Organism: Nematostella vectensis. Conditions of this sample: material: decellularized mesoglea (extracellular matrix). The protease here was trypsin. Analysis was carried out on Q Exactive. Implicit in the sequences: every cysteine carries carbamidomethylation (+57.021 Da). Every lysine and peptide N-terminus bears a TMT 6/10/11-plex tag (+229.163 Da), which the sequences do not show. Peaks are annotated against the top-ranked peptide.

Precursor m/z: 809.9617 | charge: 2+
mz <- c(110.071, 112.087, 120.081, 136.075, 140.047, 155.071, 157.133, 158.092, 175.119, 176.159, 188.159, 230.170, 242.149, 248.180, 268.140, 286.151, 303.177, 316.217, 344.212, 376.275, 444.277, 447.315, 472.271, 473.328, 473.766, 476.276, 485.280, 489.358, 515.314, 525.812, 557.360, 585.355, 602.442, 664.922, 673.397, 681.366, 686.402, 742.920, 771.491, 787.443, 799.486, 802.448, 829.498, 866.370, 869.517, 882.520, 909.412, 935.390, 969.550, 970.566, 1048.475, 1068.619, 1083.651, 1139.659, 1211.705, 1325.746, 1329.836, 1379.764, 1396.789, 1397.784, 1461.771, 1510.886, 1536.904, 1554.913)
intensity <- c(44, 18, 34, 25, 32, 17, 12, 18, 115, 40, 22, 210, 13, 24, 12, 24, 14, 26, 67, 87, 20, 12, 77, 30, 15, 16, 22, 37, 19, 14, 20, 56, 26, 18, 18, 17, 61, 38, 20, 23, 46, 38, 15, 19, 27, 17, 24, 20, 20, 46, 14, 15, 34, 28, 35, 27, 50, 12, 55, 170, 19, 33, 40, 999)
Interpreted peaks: 175.12 -> y1, 303.18 -> y2, 673.40 -> y6, 344.21 -> b1, 472.27 -> b2, 585.36 -> b3, 686.40 -> b4, 799.49 -> b5, 158.09 -> y1-NH3, 286.15 -> y2-NH3, 869.52 -> y8-CH4SO, 970.57 -> y9-CH4SO, 1083.65 -> y10-CH4SO, 1211.71 -> y11-CH4SO, 882.52 -> b6-CH4SO, 969.55 -> b7-CH4SO, 1068.62 -> b8-CH4SO, 1139.66 -> b9-CH4SO, 316.22 -> a1, 444.28 -> a2, 557.36 -> a3, 771.49 -> a5, 112.09 -> imm R-NH3, 230.17 -> tag ion
Candidate sequences: {"NQLTLM[Oxidation]SVALQR": "99%"}
Monoisotopic mass: 1617.9075 Da | Explained intensity: 32% | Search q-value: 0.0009 | From protein: Eukaryotic translation initiation factor 3 subunit A (v1g190699, A7SK48) | Protein positions: 527-538 | Organism: Nematostella vectensis | Measured neutral mass: 1617.909 Da | Residues the ladder does not order: S7-L10